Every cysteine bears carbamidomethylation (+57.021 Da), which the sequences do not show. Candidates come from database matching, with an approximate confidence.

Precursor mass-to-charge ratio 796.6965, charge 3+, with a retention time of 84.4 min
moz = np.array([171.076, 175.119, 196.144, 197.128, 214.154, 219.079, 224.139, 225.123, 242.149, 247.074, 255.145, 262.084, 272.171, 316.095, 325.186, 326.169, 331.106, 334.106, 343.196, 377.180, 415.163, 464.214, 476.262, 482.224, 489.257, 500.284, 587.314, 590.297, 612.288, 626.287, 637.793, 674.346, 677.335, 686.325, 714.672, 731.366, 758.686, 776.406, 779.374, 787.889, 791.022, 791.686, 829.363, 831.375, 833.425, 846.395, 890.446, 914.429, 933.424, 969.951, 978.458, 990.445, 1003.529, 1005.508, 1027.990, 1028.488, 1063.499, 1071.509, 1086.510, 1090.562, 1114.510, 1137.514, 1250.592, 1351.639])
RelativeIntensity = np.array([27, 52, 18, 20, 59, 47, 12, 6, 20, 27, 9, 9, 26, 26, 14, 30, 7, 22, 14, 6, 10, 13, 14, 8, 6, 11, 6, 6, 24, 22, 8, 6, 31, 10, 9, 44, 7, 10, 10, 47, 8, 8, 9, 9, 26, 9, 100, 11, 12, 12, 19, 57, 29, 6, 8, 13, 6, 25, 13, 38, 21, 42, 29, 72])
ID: DMSVQNRPWHFGSDGSSPIDR, very high
Modifications: none | Monoisotopic mass: 2387.0713 Da | Mass error: -1.5 ppm | Explained intensity: 44% | Bonds covered: 15 of 20 | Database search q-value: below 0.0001 | Protein match: Lipoprotein, putative (SPO0076, Q5LWN5) | Location: 85-105 | Species: Ruegeria pomeroyi | Residues the ladder does not order: D1-M2, N6-R7, P8-W9, P18-D20
Marked peaks: y1 (175.119), y4 (500.284), y5 (587.314), y6 (674.346), y7 (731.366), y8 (846.395), y9 (933.424), y10 (990.445), y11 (1137.514), y12++ (637.793), y16++ (914.429), y17++ (978.458), y18++ (1027.990), y19++ (1071.509), y19+++ (714.672), b2 (247.074), b3 (334.106), b7 (831.375), b9 (1114.510), b10++ (626.287), b14++ (829.363), y17-NH3++ (969.951), b3-H2O (316.095), b4-H2O (415.163), a2 (219.079), a9 (1086.510), prec-NH3+++ (791.022), PID internal (326.169), y18++ 13C (1028.488)
Further peaks fit a co-eluting peptide: QITCSLGGVSNGFPR, 2+, precursor 796.89. Ions: b2 (242.149), y2 (272.171), b3 (343.196), y4 (476.262), y6 (677.335), y7 (776.406), y8 (833.425), y9 (890.446), y10 (1003.529), y11 (1090.562), y12 (1250.592), y13 (1351.639)

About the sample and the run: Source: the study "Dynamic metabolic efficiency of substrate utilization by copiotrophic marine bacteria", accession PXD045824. The study's record names Alteromonas macleodii and Ruegeria pomeroyi DSS-3. Sample conditions: strain: DSS-3; material: cells; medium: acetate. Protease: trypsin. Instrument | Orbitrap Fusion.